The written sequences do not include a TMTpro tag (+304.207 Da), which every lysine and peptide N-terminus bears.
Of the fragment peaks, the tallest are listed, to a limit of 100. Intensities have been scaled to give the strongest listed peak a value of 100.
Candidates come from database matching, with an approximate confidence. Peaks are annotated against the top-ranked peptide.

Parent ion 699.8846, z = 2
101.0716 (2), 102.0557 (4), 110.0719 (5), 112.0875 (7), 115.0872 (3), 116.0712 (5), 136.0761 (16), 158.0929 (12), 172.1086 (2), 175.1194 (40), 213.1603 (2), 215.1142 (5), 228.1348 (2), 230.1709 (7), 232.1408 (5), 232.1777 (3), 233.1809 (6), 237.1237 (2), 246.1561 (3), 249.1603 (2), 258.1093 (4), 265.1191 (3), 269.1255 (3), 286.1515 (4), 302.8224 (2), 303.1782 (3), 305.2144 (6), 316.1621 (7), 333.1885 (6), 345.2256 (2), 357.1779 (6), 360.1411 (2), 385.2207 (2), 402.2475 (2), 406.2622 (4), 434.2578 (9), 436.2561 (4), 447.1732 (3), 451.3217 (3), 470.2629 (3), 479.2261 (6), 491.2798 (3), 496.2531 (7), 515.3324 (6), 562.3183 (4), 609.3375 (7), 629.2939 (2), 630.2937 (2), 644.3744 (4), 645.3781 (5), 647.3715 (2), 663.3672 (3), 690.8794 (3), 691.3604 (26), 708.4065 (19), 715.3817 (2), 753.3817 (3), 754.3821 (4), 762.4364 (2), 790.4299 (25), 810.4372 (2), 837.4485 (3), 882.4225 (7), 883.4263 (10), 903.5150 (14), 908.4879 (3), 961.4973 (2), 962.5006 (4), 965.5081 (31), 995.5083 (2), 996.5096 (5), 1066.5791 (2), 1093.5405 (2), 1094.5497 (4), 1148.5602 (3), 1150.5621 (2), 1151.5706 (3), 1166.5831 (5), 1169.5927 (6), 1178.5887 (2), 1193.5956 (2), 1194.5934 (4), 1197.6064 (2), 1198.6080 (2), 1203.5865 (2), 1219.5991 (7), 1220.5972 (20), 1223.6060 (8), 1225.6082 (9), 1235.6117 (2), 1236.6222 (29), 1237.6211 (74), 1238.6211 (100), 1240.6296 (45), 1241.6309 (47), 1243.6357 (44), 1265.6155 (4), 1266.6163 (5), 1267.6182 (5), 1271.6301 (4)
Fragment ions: y1 (175.12) | y9 (965.51) | b4 (691.36) | b5 (790.43) | y6 (708.41) | Imm-Y (136.08) | b6 (903.52) | y1-NH3 (158.09) | b1 (434.26) | y4 (496.25) | Imm-R-NH3 (112.09) | y3-NH3 (316.16) | y5 (609.34) | y3 (333.19) | y4-NH3 (479.23) | tag ion (305.21) | internal-GAEV (357.18) | y2 (232.14) | y2-NH3 (215.11) | Imm-E (102.06) | b3 (562.32) | internal-GAE (258.11) | a1 (406.26) | b2 (491.28) | a4 (663.37) | prec-H2O++ (690.88) | y8 (908.49) | y7 (837.45) | a5 (762.44) | b7 (1066.58)
ID: EGAEVLYTGR [0.99]
Formula: C55[13C]7H100N14[15N]2O20 | Calculated monoisotopic mass: 1397.7475 Da | Matched intensity: 33% | Cleavages seen: 9 of 9 | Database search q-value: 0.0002
Looks chimeric with: MSTEEIVQR [z=2] - y2 (303.18) | y3 (402.25) | y4 (515.33) | y5 (644.37) | b4 (753.38) | b5 (882.42) | y8 (961.50) | b6 (995.51)

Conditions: The sample was obtained from Mus musculus. Sample conditions: run type: fraction series; material: liver; fraction: 22. Proteolysis was carried out with trypsin. Data were collected with HCD fragmentation on Orbitrap Exploris 480.